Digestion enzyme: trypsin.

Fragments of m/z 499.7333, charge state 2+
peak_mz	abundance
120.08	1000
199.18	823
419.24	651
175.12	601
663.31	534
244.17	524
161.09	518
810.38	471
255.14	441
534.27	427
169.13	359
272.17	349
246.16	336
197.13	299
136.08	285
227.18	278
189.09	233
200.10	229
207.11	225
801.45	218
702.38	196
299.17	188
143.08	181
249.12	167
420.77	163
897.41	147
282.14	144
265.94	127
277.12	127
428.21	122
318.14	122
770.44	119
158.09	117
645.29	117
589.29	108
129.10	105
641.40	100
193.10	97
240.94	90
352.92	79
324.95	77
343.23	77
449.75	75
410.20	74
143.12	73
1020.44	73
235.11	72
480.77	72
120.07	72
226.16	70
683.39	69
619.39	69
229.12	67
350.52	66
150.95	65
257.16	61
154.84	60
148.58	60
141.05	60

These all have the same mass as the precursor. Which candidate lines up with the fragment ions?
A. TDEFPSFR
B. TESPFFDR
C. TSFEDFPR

C fits best. b and y ions matched: 2 for A, 2 for B and 8 for C.

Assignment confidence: 0.99
Identified fragments:
ion	m/z
Imm-F	120.08
y1-NH3	158.09
a2	161.09
y1	175.12
b2	189.09
int SF-CO	207.11
int SF	235.11
int FE-CO	249.12
y2-NH3	255.14
y2	272.17
int FE	277.12
b3-H2O	318.14
y3	419.24
y4	534.27
y5	663.31
y6	810.38
y7	897.41